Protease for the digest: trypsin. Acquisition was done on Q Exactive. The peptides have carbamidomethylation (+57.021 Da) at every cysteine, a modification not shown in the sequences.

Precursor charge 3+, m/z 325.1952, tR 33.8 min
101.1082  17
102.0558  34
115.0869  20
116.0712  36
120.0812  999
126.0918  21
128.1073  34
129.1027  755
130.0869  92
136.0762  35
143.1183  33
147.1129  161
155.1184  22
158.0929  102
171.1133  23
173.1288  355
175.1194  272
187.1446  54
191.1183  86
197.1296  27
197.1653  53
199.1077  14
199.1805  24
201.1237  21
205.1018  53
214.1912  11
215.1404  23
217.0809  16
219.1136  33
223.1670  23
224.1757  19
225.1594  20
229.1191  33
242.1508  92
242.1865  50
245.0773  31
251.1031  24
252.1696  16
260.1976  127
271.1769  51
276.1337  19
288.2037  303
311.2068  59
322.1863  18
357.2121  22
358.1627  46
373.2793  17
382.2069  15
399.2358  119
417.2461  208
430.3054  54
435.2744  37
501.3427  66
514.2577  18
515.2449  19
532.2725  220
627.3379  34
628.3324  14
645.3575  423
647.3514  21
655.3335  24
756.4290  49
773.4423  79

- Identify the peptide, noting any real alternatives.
  SLKLDELR (0.99)

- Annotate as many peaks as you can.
  101.1082  imm(K)
102.0558  imm(E)
158.0929  y1-NH3
173.1288  a2
175.1194  y1
201.1237  b2
214.1912  int LK-CO
217.0809  int DE-CO
229.1191  int LD
242.1865  int LK
245.0773  int DE
271.1769  y2-NH3
288.2037  y2
311.2068  b3-H2O
357.2121  int KLD
358.1627  int LDE
399.2358  y3-H2O
417.2461  y3
514.2577  y4-H2O
515.2449  y4-NH3
532.2725  y4
628.3324  y5-NH3
645.3575  y5
756.4290  y6-NH3

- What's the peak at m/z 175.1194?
  It is y1 at m/z 175.1194: the last residue (R), charge 1+.

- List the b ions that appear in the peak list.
  b2.

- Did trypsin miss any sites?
  Number missed: 1, directly after K3.